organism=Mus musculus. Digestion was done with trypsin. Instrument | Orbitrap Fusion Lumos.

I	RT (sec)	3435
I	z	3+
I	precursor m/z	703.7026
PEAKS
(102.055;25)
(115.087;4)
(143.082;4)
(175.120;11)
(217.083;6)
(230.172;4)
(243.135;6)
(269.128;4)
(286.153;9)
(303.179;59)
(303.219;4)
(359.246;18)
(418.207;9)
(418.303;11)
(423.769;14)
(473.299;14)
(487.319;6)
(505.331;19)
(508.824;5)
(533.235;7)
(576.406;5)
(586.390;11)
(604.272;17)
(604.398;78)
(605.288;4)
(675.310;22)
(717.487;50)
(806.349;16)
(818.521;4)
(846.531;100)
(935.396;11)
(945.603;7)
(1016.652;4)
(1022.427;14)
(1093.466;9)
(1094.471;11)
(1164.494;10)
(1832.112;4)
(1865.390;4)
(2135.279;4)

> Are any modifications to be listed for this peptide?
Yes. To be listed: a TMTpro tag on the N-terminus.

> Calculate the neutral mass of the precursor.
The calculation (m/z − 1.00728) × 3 returns 2108.086 Da.

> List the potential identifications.
[+304.2071]-LSVIEVAASEMAADDQR - confident

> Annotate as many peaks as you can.
102.055 [E immonium] | 115.087 [int AA-CO] | 143.082 [int AA] | 175.120 [y1] | 217.083 [int SE] | 243.135 [int IE] | 286.153 [y2-NH3] | 303.179 [y2] | 418.207 [y3] | 418.303 [b1] | 487.319 [b2-H2O] | 505.331 [b2] | 533.235 [y4] | 576.406 [a3] | 586.390 [b3-H2O] | 604.272 [y5] | 604.398 [b3] | 675.310 [y6] | 717.487 [b4] | 806.349 [y7] | 846.531 [b5] | 935.396 [y8] | 945.603 [b6] | 1022.427 [y9] | 1093.466 [y10] | 1094.471 [y10 iso1] | 1164.494 [y11]